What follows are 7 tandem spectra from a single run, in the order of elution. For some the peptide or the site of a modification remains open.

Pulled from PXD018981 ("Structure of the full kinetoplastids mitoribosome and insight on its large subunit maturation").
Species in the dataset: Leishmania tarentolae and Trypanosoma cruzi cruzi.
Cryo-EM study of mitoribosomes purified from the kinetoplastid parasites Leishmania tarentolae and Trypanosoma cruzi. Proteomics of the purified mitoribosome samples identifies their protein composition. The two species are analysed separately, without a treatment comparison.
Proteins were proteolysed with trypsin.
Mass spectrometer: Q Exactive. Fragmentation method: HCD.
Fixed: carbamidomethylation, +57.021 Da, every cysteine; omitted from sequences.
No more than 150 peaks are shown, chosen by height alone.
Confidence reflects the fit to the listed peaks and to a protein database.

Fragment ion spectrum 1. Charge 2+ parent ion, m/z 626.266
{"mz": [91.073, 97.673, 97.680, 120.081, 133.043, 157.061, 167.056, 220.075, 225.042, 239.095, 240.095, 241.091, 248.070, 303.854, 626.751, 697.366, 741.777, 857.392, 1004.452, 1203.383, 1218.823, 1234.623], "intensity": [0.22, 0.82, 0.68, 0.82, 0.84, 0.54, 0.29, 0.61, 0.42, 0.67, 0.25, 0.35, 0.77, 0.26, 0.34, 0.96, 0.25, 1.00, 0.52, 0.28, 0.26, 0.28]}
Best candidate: CSFCGSSYRK (confidence 90%)
PTMs: only the fixed ones
Measured neutral mass: 1250.517 Da
What each peak is: immonium F (120.08), a1 (133.04), a2 (220.08), b2 (248.07), y6 (697.37), y7 (857.39), y8 (1004.45)

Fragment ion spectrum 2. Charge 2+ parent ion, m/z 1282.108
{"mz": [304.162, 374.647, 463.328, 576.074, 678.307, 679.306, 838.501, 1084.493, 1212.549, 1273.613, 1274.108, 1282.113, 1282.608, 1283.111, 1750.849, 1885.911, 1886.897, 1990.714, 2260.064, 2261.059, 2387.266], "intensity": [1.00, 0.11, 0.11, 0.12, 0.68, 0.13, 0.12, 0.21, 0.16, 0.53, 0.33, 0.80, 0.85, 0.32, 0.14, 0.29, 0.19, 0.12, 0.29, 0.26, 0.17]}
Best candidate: QSAQGASPLRPEEGAPPPDATSDER (confidence 60%)
Measured neutral mass: 2562.201 Da
What each peak is: y2 (304.16), y6 (678.31), y6 13C (679.31), y10 (1084.49), y12 (1212.55), parent^2 (1282.11), parent^2 13C (1282.61), parent^2 13C2 (1283.11), b19 (1885.91), b23 (2260.06), b23 13C (2261.06)

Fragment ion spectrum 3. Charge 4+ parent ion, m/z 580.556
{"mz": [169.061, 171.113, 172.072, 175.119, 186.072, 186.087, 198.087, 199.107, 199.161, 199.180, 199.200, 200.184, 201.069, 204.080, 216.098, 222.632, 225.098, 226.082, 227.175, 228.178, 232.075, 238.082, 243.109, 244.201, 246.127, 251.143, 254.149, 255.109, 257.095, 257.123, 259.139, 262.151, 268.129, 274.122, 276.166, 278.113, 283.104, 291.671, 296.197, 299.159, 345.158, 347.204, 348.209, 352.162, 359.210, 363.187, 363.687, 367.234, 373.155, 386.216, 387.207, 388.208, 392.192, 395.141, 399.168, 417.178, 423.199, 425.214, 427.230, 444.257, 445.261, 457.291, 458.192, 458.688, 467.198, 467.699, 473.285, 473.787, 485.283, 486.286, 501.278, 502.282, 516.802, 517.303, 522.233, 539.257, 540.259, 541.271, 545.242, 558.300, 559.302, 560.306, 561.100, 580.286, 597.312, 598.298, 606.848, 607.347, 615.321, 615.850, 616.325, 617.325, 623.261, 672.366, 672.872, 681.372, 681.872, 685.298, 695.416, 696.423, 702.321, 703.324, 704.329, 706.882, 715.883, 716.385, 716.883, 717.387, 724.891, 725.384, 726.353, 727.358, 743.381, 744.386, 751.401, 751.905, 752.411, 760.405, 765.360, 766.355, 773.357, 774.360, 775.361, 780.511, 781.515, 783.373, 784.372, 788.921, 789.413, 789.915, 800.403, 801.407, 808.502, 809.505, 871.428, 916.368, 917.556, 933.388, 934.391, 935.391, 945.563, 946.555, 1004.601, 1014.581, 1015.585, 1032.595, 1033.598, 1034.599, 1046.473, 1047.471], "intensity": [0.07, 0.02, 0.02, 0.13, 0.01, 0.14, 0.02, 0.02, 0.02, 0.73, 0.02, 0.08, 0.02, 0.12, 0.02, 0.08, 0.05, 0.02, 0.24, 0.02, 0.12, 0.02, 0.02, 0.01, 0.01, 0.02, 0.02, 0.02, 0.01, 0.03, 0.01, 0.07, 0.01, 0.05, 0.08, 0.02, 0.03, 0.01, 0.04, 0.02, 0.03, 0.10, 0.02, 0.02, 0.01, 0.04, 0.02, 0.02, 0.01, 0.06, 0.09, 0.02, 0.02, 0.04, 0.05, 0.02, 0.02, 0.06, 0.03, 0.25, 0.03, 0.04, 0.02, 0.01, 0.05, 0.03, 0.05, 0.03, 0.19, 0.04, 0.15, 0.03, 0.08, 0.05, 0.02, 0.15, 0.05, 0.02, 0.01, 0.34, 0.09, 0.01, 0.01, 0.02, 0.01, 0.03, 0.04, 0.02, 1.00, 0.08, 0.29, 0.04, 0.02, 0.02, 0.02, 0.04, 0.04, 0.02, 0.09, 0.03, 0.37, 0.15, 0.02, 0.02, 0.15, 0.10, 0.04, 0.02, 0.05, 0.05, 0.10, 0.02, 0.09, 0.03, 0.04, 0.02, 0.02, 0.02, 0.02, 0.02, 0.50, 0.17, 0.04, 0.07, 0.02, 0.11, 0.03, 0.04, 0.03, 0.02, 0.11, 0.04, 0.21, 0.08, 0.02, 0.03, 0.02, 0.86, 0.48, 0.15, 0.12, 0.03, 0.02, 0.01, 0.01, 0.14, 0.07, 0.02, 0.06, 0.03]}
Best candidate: RGATVPLIHSPTMSAGQGGGPATR (confidence 99%)
PTMs: none
Measured neutral mass: 2318.195 Da
What each peak is: internal PT-28 (171.11), internal GGG (172.07), y1 (175.12), internal GQ (186.09), internal SAG-18 (198.09), internal PT (199.11), internal LI-28 (199.18), internal LI-28 13C (200.18), internal SAG (216.10), y4^2 (222.63), internal HS (225.10), internal LI (227.18), internal LI 13C (228.18), internal GQG (243.11), y5^2 (251.14), internal AGQ (257.12), y2-17 (259.14), y2 (276.17), b6^2 (291.67), y7-18^2 (299.16), y3 (347.20), y3 13C (348.21), y8-18^2 (363.19), y8-18^2 13C (363.69), b4 (386.22), y9-17^2 (392.19), internal SPTM (417.18), internal HSPT (423.20), y4-17 (427.23), y4 (444.26), y4 13C (445.26), a5 (457.29), b9^2 (473.29), b9^2 13C (473.79), b5 (485.28), b5 13C (486.29), y5 (501.28), y5 13C (502.28), b10^2 (516.80), b10^2 13C (517.30), y6-17 (541.27), internal PTMSAG (545.24), y6 (558.30), y6 13C (559.30), y6 13C2 (560.31), y7-18 (597.31), y7-17 (598.30), b12-18^2 (606.85), b12-18^2 13C (607.35), y7 (615.32), b12^2 (615.85), y7 13C (616.33), y7 13C2 (617.33), b13-18^2 (672.37), b13-18^2 13C (672.87), b13^2 (681.37), b13^2 13C (681.87), b7 (695.42), b7 13C (696.42), b14-18^2 (715.88), b14-18^2 13C (716.39), b14-18^2 13C2 (716.88), b14-18^2 13C3 (717.39), b14^2 (724.89), y8-17 (726.35), y8-17 13C (727.36), y8 (743.38), y8 13C (744.39), b15-18^2 (751.40), b15-18^2 13C (751.91), b15-18^2 13C2 (752.41), b15^2 (760.41), a8 (780.51), a8 13C (781.52), y9-17 (783.37), y9-17 13C (784.37), b16^2 (788.92), y9 (800.40), y9 13C (801.41), b8 (808.50), b8 13C (809.51), b9 (945.56), a10 (1004.60), b10-18 (1014.58), b10-18 13C (1015.59), b10 (1032.60), b10 13C (1033.60), b10 13C2 (1034.60)

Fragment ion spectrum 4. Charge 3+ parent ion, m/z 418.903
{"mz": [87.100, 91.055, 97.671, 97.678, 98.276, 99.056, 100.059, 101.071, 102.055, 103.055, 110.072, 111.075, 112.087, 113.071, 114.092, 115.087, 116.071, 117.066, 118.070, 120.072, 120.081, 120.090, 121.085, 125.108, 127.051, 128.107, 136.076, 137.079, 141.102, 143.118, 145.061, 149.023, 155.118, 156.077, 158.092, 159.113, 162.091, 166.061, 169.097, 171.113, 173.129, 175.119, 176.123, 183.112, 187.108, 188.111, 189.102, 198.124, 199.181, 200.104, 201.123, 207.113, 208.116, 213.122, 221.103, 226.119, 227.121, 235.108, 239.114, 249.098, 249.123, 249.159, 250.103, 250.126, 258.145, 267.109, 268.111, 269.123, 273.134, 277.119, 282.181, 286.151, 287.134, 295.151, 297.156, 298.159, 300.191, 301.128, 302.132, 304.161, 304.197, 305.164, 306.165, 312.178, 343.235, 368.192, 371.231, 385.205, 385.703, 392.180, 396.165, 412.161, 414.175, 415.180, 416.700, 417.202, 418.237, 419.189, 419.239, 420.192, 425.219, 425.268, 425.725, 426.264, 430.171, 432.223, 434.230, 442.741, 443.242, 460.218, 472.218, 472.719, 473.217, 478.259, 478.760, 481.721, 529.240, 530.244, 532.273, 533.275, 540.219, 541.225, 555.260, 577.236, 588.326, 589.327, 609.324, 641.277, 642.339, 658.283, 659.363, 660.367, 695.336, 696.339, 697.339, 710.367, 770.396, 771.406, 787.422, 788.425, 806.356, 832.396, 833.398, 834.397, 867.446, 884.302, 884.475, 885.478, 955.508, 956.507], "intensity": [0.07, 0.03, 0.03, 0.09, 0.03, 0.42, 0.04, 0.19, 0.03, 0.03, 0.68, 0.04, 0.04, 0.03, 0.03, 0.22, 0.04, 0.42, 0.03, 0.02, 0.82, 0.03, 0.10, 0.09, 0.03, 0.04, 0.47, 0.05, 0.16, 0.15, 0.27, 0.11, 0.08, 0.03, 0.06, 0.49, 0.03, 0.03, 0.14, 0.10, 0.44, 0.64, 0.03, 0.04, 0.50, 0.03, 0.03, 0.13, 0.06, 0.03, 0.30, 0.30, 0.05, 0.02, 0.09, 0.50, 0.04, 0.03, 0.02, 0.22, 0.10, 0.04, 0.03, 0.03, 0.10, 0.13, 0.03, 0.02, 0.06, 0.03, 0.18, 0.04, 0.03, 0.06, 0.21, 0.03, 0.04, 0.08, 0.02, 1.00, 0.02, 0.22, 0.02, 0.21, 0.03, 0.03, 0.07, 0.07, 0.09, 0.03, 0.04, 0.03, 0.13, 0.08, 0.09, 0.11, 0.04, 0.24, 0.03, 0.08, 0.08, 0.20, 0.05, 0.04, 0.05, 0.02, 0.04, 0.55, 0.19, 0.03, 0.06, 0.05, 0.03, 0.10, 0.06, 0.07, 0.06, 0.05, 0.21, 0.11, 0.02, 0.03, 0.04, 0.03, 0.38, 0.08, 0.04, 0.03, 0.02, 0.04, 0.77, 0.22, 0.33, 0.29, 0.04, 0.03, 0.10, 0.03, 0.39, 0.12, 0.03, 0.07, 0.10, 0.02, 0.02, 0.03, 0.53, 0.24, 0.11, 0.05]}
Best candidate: LSVAPQAYLHR (confidence 99%)
PTMs: none
Measured neutral mass: 1253.687 Da
What each peak is: immonium Q (101.07), immonium H (110.07), immonium H 13C (111.08), immonium R-17 (112.09), immonium Y (136.08), immonium Y 13C (137.08), internal AP-28 (141.10), internal VA-28 (143.12), y1-17 (158.09), internal SV-28 (159.11), internal AP (169.10), internal VA (171.11), a2 (173.13), y1 (175.12), y1 13C (176.12), b2-18 (183.11), internal SV (187.11), internal SV 13C (188.11), internal PQ-28 (198.12), internal QA (200.10), b2 (201.12), internal AY-28 (207.11), internal AY-28 13C (208.12), internal PQ (226.12), internal PQ 13C (227.12), internal AY (235.11), internal SVA (258.15), b3-18 (282.18), y4-17^2 (286.15), y2-17 (295.15), internal APQ (297.16), internal APQ 13C (298.16), b3 (300.19), y2 (312.18), a4 (343.24), internal APQA (368.19), b4 (371.23), y6-17^2 (385.70), y7-17^2 (434.23), y7^2 (442.74), y7^2 13C (443.24), internal PQAY (460.22), y8^2 (478.26), y8^2 13C (478.76), y4 (588.33), y4 13C (589.33), y5-17 (642.34), y5 (659.36), y5 13C (660.37), internal PQAYLH (710.37), y6-17 (770.40), y6-17 13C (771.41), y6 (787.42), y6 13C (788.43), y7-17 (867.45), y7 (884.48), y7 13C (885.48), y8 (955.51), y8 13C (956.51)
Likely co-fragmented peptide: GSFEHYLDER [z=3] - b2 (145.06), y2 (304.16), y3 (419.19), y4 (532.27), y5 (695.34), y6 (832.40)

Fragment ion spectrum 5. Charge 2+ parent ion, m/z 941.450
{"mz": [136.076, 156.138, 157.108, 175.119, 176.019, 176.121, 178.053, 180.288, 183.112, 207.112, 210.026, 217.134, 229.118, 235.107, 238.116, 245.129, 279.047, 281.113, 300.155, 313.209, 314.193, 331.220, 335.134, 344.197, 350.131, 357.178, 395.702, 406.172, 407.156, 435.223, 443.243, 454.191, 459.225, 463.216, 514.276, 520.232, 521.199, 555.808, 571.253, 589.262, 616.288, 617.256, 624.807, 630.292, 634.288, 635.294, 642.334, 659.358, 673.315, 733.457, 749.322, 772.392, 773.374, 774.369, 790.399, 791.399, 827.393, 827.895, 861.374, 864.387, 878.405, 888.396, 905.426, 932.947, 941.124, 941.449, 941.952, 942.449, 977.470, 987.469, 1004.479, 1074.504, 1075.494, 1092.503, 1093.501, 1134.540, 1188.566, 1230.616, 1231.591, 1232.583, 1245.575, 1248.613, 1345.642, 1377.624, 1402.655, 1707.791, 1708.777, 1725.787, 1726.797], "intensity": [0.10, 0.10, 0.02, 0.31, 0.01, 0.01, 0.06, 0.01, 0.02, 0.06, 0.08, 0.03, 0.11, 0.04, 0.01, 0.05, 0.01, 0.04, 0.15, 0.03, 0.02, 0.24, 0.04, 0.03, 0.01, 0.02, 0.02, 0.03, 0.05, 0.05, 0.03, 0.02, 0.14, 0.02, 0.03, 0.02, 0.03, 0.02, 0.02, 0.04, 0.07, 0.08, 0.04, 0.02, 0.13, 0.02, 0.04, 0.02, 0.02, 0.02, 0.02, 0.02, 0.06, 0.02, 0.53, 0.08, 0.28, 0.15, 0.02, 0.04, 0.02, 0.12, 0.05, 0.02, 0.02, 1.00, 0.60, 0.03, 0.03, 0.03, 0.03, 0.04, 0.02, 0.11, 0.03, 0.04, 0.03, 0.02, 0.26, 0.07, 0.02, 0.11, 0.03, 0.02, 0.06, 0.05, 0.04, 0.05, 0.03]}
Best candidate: LDAYGNPFVDMQAERR (confidence 99%)
PTMs: none
Measured neutral mass: 1880.885 Da
What each peak is: immonium Y (136.08), y1-18 (157.11), y1 (175.12), y1 13C (176.12), internal AY-28 (207.11), internal PF-28 (217.13), b2 (229.12), internal AY (235.11), internal PF (245.13), b3 (300.16), y2-18 (313.21), y2-17 (314.19), y2 (331.22), internal YGN (335.13), internal PFV (344.20), internal AYGN (406.17), internal DAYG (407.16), a4 (435.22), internal PFVD (459.23), b4 (463.22), y4-17 (514.28), b6-17 (617.26), y10^2 (624.81), b6 (634.29), b6 13C (635.29), y5-17 (642.33), y5 (659.36), y11-17^2 (673.32), y6-18 (772.39), y6-17 (773.37), y6 (790.40), y6 13C (791.40), y14^2 (827.39), y14^2 13C (827.90), b8-17 (861.37), b8 (878.41), y7-17 (888.40), y7 (905.43), parent-17^2 (932.95), parent^2 (941.45), parent^2 13C (941.95), parent^2 13C2 (942.45), b9 (977.47), y8-17 (987.47), b10 (1092.50), b10 13C (1093.50), y9-17 (1134.54), y10-18 (1230.62), y10-17 (1231.59), y10 (1248.61), y11-17 (1345.64), y12-17 (1402.66), b15 (1707.79)

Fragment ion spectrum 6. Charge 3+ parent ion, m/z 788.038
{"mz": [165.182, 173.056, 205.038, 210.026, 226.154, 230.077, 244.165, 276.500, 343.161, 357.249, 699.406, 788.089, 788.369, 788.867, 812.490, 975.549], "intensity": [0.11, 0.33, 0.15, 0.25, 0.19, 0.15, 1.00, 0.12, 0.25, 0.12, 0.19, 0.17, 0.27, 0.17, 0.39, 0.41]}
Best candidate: GDGSTDNGHQVTSMYLNDLLPK (confidence 90%)
PTMs: none
Measured neutral mass: 2361.092 Da
What each peak is: b2 (173.06), y2-18 (226.15), b3 (230.08), y2 (244.17), internal LND (343.16), y3 (357.25), y6 (699.41), y7 (812.49), y8 (975.55)

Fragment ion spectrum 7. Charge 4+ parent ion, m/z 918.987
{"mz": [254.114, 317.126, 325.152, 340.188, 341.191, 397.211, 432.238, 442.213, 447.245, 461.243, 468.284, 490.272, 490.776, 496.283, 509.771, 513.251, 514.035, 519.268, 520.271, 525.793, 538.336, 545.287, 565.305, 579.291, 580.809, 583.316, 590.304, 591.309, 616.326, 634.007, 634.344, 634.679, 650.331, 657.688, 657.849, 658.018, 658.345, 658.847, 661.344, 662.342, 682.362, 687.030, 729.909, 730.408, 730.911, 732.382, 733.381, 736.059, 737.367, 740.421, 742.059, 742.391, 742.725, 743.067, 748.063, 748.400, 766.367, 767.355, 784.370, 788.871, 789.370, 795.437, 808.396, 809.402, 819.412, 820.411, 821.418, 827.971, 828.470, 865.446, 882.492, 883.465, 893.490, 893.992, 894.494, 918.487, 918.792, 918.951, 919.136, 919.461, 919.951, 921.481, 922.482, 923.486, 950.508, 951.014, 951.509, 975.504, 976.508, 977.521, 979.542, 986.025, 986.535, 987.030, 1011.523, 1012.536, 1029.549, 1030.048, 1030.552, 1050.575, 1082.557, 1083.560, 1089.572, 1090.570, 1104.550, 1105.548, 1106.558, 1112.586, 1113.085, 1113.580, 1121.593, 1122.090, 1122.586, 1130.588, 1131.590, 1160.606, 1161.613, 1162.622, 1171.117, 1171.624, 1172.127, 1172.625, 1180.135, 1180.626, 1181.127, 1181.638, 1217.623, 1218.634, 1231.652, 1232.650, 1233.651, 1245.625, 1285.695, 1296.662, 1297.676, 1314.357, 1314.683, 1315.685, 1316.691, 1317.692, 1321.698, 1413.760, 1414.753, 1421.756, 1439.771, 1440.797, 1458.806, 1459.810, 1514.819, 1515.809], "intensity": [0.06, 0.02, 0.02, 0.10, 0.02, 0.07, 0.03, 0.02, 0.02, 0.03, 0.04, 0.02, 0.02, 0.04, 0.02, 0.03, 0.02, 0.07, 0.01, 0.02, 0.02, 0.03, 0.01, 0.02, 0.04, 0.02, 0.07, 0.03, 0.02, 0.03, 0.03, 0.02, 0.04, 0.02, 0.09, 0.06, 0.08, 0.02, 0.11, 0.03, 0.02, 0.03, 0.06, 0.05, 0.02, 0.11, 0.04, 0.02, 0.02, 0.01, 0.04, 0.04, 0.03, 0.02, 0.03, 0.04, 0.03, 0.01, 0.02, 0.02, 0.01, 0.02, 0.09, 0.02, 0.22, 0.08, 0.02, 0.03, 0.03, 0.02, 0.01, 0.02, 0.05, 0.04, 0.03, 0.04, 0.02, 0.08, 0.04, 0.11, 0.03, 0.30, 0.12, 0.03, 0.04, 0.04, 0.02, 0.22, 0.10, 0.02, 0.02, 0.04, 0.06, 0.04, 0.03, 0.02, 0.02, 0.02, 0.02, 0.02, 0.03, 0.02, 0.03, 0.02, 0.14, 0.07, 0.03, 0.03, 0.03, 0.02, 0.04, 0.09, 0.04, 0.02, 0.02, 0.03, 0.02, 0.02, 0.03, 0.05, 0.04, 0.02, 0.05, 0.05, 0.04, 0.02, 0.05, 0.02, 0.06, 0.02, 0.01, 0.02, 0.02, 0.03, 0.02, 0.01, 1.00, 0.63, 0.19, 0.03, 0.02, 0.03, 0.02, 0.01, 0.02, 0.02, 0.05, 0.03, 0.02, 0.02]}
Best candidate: LGPSSHASALPAAAKVPVMNASTTVPIEGVSAAASWAR (confidence 99%)
PTMs: none
Measured neutral mass: 3671.919 Da
What each peak is: internal MNA (317.13), internal PIE (340.19), internal PIE 13C (341.19), internal PIEG (397.21), y3 (432.24), internal PVMN (442.21), b10^2 (461.24), b11^2 (509.77), internal PVMNA (513.25), y4 (519.27), y4 13C (520.27), internal PAAAKV (538.34), b12^2 (545.29), b6 (579.29), b13^2 (580.81), y5 (590.30), y5 13C (591.31), b14^2 (616.33), b20^3 (634.01), b20^3 13C (634.34), b20^3 13C2 (634.68), b7 (650.33), b21^3 (657.69), y13^2 (657.85), y13^2 13C (658.35), y13^2 13C2 (658.85), y6 (661.34), y6 13C (662.34), b16^2 (729.91), b16^2 13C (730.41), b16^2 13C2 (730.91), y7 (732.38), y7 13C (733.38), b8 (737.37), b9 (808.40), b9 13C (809.40), y8 (819.41), y8 13C (820.41), y8 13C2 (821.42), b18^2 (827.97), b18^2 13C (828.47), b19^2 (893.49), b19^2 13C (893.99), b19^2 13C2 (894.49), b10 (921.48), b10 13C (922.48), b10 13C2 (923.49), b20^2 (950.51), b20^2 13C (951.01), b20^2 13C2 (951.51), y10 (975.50), y10 13C (976.51), y30^3 (979.54), b21^2 (986.03), b21^2 13C (986.54), b21^2 13C2 (987.03), b22^2 (1029.55), b22^2 13C (1030.05), b22^2 13C2 (1030.55), b12 (1089.57), b12 13C (1090.57), y11 (1104.55), y11 13C (1105.55), y11 13C2 (1106.56), b24-18^2 (1121.59), b24-17^2 (1122.09), b24-17^2 13C (1122.59), b24^2 (1130.59), b13 (1160.61), b13 13C (1161.61), b13 13C2 (1162.62), b25-18^2 (1171.12), b25-17^2 (1171.62), b25-17^2 13C (1172.13), b25-17^2 13C2 (1172.63), b25^2 (1180.14), y12 (1217.62), y12 13C (1218.63), b14 (1231.65), b14 13C (1232.65), b14 13C2 (1233.65), y13-18 (1296.66), y13-18 13C (1297.68), y13 (1314.68), y13 13C (1315.69), y13 13C2 (1316.69), y13 13C3 (1317.69), y14 (1413.76), y14 13C (1414.75), b16-18 (1440.80), b16 (1458.81), b16 13C (1459.81), y15 (1514.82)